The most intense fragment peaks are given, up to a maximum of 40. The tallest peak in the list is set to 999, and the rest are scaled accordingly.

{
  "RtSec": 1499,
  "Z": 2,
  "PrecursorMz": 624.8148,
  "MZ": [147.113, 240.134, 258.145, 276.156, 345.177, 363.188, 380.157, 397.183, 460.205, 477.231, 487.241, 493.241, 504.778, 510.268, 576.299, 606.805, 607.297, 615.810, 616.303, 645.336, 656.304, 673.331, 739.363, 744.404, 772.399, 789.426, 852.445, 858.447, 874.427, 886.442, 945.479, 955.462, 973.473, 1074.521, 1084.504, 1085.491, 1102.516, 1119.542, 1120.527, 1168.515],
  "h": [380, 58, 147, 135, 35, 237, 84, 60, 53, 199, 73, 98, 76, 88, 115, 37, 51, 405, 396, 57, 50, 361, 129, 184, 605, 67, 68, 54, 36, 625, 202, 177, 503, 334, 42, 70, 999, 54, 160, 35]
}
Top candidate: (pyro)-QERLYVNSEK
Match confidence: almost certain, 99%
Other candidates: n/a
Modified residues: cyclisation to pyroglutamate on the N-terminus
Theoretical neutral mass: 1247.6146 Da
Precursor error: +0.3 ppm
Cleavages seen: 8 of 9
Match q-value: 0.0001
Source protein: GTPase-activating protein and VPS9 domain-containing protein 1 (GAPVD1, Q14C86)
Observed mass: 1247.615 Da
Peak assignments: y1 at 147.113, y2-H2O at 258.145, y2 at 276.156, y3-H2O at 345.177, y3 at 363.188, b3-NH3 at 380.157, b3 at 397.183, y4-NH3 at 460.205, y4 at 477.231, b8++ at 487.241, b4-NH3 at 493.241, y8++ at 504.778, b4 at 510.268, y5 at 576.299, precursor-H2O++ at 615.810, precursor-NH3++ at 616.303, a5 at 645.336, b5-NH3 at 656.304, b5 at 673.331, y6 at 739.363, a6 at 744.404, b6 at 772.399, y7 at 852.445, a7 at 858.447, b7 at 886.442, a8 at 945.479, b8-H2O at 955.462, b8 at 973.473, a9 at 1074.521, b9-H2O at 1084.504, b9-NH3 at 1085.491, b9 at 1102.516

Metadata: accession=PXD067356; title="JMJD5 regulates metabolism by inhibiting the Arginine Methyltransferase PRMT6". The study covers Homo sapiens and Mus musculus. The sample: genotype: JMJD5 wild type. Proteins were cut into peptides with trypsin. Fragmentation: HCD; instrument: Orbitrap Fusion Lumos.